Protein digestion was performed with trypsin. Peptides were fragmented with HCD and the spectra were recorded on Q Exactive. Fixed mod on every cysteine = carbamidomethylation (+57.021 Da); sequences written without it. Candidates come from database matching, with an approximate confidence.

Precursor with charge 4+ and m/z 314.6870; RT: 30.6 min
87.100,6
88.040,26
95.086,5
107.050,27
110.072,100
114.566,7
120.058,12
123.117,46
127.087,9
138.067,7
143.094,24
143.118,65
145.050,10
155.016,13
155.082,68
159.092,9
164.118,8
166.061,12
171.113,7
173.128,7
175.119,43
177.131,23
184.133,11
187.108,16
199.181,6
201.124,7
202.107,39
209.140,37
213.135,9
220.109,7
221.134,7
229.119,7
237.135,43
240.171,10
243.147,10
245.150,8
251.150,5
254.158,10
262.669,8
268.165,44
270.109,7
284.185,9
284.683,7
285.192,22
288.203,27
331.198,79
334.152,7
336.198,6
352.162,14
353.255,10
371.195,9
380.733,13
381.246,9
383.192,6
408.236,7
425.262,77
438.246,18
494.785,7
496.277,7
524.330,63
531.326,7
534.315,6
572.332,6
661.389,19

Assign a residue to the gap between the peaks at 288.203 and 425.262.
Observed 137.059, residue mass 137.059, matched to histidine (H).

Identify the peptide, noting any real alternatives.
PGLIDVHVHLR
Probability correct: 99%

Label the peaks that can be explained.
immonium D = 88.040 | immonium H = 110.072 | a(2) = 127.087 | internal GL-CO = 143.118 | b(2) = 155.082 | internal GL = 171.113 | y(1) = 175.119 | internal ID-CO = 201.124 | internal VH-CO = 209.140 | y(3)(2+) = 213.135 | y(5)(3+) = 221.134 | internal ID = 229.119 | internal VH = 237.135 | a(3) = 240.171 | internal HL = 251.150 | y(6)(3+) = 254.158 | y(4)(2+) = 262.669 | b(3) = 268.165 | y(2) = 288.203 | y(5)(2+) = 331.198 | internal DVH = 352.162 | a(4) = 353.255 | y(6)(2+) = 380.733 | b(4) = 381.246 | y(3)-NH3 = 408.236 | y(3) = 425.262 | y(7)(2+) = 438.246 | y(8)(2+) = 494.785 | b(5) = 496.277 | y(4) = 524.330 | y(5) = 661.389

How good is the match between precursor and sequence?
The m/z calculates to 314.6872, so the error is -0.6 ppm.

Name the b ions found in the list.
b2, b3, b4 and b5.

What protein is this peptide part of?
Multifunctional protein CAD (CAD, P27708), residues 1465 to 1475.

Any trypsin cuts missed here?
Zero.